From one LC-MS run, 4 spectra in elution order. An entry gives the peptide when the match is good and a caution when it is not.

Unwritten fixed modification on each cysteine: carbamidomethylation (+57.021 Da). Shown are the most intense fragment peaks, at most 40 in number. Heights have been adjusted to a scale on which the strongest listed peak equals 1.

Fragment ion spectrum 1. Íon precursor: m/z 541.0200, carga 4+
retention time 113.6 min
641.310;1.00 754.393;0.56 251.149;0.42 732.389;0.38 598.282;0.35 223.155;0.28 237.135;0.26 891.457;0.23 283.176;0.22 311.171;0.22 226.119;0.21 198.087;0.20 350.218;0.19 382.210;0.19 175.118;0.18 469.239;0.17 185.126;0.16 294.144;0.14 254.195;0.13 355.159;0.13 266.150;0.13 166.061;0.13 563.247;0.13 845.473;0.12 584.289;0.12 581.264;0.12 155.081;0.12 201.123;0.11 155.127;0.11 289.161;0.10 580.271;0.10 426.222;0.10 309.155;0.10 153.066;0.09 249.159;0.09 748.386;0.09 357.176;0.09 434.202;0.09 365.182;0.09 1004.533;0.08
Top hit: (ac)-M(ox)NLASEPQEVLHIGSAHNR 90%
Mass error: +5.9 ppm | Share of listed intensity explained: 36% | Species: Homo sapiens
Annotation:
641.310 → y6
754.393 → y7
891.457 → y8
350.218 → int(VLH)
175.118 → y1
355.159 → int(EPQ)
584.289 → y5
289.161 → y2
426.222 → y3
357.176 → int(QEV)
1004.533 → y9

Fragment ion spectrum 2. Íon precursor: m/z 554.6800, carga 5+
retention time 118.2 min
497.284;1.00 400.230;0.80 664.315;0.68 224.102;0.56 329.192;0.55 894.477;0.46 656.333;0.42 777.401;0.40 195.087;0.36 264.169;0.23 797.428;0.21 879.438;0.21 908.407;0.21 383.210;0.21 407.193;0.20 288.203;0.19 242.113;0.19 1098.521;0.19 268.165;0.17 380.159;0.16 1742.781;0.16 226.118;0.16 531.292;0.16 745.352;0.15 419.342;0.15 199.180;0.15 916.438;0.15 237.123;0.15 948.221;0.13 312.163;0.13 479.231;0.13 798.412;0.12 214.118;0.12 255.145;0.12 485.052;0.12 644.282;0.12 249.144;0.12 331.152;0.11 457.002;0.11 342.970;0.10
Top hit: GHNGLQGLPGIAGHHGDQGAPGSVGPAGPR isolated at M+1 90%
Share of listed intensity explained: 60% | Species: Homo sapiens
Annotation:
497.284 → y5
400.230 → y4
664.315 → b7
224.102 → int(PGS-H2O)
329.192 → y3
894.477 → y10
777.401 → b8
195.087 → b2
797.428 → y9
242.113 → int(PGS)
268.165 → int(GLP)
226.118 → int(GAP)
312.163 → y3-NH3
479.231 → b5
255.145 → y2-NH3
249.144 → y5^2

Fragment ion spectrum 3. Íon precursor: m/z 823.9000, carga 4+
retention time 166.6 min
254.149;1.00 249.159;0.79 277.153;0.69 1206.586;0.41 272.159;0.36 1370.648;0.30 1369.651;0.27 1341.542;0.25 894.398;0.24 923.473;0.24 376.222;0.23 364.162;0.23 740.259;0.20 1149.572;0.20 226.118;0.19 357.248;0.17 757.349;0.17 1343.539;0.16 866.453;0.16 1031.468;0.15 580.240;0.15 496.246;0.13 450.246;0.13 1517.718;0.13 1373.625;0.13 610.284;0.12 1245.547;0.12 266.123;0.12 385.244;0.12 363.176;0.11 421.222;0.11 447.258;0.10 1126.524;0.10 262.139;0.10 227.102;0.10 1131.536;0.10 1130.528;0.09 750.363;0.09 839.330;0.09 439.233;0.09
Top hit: ASLLTGLPQHQNGMYGLHQDVHHFNSFDK isolated at M+1 80%; ASLLTGLPQHQN(deam)GMYGLHQDVHHFNSFDK 5%
Either deamidation, or the instrument picked a heavier isotope.
Species: Homo sapiens
Annotation, assuming the first:
254.149 → b3-H2O
272.159 → b3
894.398 → y7
357.248 → a4
757.349 → y6
1031.468 → y8
496.246 → y4
1373.625 → y11
610.284 → y5
1245.547 → y10
385.244 → b4
363.176 → int(PQH)
262.139 → y2
1131.536 → y9 M+1
1130.528 → y9

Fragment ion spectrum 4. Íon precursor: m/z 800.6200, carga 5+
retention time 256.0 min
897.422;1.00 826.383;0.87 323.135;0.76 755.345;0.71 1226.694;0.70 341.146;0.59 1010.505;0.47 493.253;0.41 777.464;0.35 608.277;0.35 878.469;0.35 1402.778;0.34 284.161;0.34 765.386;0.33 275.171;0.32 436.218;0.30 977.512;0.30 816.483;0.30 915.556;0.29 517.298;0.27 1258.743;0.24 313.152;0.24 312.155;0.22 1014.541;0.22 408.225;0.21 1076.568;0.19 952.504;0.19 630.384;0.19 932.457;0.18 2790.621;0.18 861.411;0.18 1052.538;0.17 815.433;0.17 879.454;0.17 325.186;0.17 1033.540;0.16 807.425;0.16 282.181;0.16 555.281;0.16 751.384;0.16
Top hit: EAASLTSLADSVHLQTPLHMAIAYNHPDVVSVILEQK isolated at M+1 50%
Annotation:
1226.694 → y11
341.146 → b4-H2O
275.171 → y2
977.512 → b19-H2O^2
816.483 → y7
915.556 → y8
517.298 → y4
312.155 → int(PDV)
630.384 → y5
555.281 → b6-H2O

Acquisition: The biological source of the sample is Homo sapiens. Digest: trypsin. Fragmentation technique: HCD.